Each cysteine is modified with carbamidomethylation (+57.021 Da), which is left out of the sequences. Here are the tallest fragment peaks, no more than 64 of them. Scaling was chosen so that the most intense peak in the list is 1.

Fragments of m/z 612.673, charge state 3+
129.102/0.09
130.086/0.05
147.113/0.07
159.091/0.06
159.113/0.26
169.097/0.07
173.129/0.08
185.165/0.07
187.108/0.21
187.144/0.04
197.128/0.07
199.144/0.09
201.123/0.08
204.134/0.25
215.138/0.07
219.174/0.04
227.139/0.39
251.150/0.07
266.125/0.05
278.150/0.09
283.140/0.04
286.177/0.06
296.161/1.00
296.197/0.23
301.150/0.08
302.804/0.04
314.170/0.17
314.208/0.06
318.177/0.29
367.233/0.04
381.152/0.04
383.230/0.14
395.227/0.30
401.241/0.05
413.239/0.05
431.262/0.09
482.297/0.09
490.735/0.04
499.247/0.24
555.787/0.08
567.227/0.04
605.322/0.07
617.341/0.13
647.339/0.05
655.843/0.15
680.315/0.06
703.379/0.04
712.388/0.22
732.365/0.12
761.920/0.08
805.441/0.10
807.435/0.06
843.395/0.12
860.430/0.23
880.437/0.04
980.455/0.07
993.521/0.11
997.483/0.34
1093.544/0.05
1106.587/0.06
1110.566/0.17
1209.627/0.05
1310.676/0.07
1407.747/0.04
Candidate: [Formyl]-VVSVLTVLHQDWLNGK (0.75)
Observed mass: 1834.997 Da
Peak labels:
b(3)-H2O	296.161
b(2)	227.139
y(8)	997.483
b(4)-H2O	395.227
y(3)	318.177
y(2)	204.134
y(8)++	499.247
internal-VLT-H2O	296.197
y(7)	860.430
y(12)++	712.388
y(2)-NH3	187.108
y(9)	1110.566
b(3)	314.170
y(11)++	655.843
y(5)	617.341
y(6)	732.365
y(7)-NH3	843.395
y(14)++	805.441
a(2)	199.144
y(4)	431.262
y(1)-H2O	129.102
y(9)++	555.787
internal-TV-CO	173.129
y(3)-NH3	301.150
internal-TV	201.123
y(13)++	761.920
y(11)	1310.676
internal-LH	251.150
y(1)	147.113
internal-LT	215.138
y(10)++	605.322
internal-LT-H2O	197.128
y(8)-NH3	980.455
internal-VLT	314.208
W immonium	159.091
a(3)	286.177
b(4)	413.239
internal-HQ	266.125
y(9)-NH3	1093.544
y(10)	1209.627
y(1)-NH3	130.086
y(11)-NH3++	647.339
internal-SVLT	401.241
internal-HQD	381.152
y(8)-NH3++	490.735
internal-LT-CO	187.144
b(12)++	703.379
internal-HQDW	567.227

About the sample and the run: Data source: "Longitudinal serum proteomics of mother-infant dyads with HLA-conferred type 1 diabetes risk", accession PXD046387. Material from Homo sapiens was analysed. Conditions of this sample: material: cord blood serum; clinical group: HLA-conferred type 1 diabetes risk; time: birth. Enzyme used for proteolysis: trypsin. The instrument was Q Exactive HF, and the fragmentation method was HCD.